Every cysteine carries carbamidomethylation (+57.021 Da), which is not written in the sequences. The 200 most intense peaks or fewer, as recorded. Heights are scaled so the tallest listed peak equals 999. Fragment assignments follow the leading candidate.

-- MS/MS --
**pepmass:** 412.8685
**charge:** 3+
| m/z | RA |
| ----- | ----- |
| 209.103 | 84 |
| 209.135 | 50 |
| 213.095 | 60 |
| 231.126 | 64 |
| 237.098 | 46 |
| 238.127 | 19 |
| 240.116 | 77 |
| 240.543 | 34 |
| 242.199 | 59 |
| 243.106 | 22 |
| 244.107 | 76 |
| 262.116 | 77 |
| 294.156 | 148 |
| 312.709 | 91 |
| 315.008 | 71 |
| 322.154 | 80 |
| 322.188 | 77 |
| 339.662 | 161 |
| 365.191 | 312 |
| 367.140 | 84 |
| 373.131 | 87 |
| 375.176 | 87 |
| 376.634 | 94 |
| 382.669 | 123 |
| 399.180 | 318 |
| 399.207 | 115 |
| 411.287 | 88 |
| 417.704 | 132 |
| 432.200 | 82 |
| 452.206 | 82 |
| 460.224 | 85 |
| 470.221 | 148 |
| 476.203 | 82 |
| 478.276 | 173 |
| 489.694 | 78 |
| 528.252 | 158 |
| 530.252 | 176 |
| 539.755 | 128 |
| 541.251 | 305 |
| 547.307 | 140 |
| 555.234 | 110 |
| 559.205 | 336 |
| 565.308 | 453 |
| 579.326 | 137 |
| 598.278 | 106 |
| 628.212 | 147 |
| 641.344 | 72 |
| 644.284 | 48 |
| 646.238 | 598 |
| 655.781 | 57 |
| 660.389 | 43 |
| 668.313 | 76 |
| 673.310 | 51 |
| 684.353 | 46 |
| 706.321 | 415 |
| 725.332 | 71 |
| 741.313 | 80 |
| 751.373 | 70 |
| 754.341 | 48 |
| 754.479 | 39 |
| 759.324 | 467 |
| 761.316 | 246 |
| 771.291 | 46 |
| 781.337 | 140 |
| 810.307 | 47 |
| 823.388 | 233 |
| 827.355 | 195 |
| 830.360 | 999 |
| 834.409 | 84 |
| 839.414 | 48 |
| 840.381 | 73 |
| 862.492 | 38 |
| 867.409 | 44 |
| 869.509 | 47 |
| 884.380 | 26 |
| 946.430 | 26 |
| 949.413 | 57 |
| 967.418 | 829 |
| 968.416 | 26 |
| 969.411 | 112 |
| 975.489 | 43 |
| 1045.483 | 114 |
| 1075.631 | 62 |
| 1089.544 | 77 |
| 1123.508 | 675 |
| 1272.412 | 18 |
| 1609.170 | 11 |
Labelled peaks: y2 (262.116); y3 (399.180); y4 (559.205); y5 (646.238); y6 (759.324); y7 (830.360); y8 (967.418); y10 (1123.508); y10+++ (375.176); b5 (478.276); b9 (975.489); y2-H2O (244.107); y6-H2O (741.313); y8-H2O (949.413); b7-H2O (660.389); int(GVH) (294.156); int(HAL) (322.188); int(GVHA) (365.191); y8 iso1 (968.416)
Best candidate: LGVHALSCHGW
Confidence: confident
Runners-up: nothing close
PTMs: only the fixed ones
Monoisotopic mass: 1235.5870 Da
Precursor mass error: -2.7 ppm
Bond coverage: 8 of 10
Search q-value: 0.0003
Protein match: L-lactate dehydrogenase A chain (Ldha, P06151)
Location: 178-188
Specificity: one end was not made by the enzyme
Order taken from the database: G2-V3, G10-W11

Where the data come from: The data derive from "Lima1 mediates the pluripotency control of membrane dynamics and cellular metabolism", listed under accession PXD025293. organism=Mus musculus. Sample conditions: treatment: proximity-dependent biotinylation of Lima1 interactors; extract: anti-biotin antibody enrichment of biotinylated peptides. Protease for the digest: trypsin. Data acquired on timsTOF Pro. Fragment m/z values are singly charged equivalents where a charge could be assigned, and as recorded otherwise.